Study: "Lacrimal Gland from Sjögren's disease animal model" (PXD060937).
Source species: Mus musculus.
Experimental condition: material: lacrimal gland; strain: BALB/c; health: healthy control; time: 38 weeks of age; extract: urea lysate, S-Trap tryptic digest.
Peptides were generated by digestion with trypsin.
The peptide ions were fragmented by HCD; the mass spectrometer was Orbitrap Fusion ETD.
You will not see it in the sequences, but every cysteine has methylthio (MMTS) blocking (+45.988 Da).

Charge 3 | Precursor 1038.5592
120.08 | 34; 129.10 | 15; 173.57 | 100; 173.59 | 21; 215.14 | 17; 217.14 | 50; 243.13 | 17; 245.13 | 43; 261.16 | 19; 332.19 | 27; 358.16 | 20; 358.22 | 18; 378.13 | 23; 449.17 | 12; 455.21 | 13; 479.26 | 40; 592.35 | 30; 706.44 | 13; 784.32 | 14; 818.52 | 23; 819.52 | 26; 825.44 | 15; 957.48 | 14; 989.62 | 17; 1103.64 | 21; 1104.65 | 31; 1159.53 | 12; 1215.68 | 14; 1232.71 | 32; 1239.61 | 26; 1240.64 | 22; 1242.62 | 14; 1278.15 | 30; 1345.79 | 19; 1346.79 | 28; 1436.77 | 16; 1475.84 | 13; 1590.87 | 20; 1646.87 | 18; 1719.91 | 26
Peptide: IQEGAAVLEKMLLEDELQDAVLLLFANK, high, 90%
Formula: C140H233N33O44S; Theoretical neutral mass: 3112.6730 Da; Bonds covered: 7 of 27; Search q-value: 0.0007; Order taken from the database: I1-Q2, E3-Q18, D19-V21, N27-K28
Fragment assignments:
479.26,y4
120.08,Imm-F
592.35,y5
332.19,y3
818.52,y7
1103.64,y10
358.16,internal LED
261.16,y2
358.22,internal MLL
1436.77,y26 2+
129.10,y1-H2O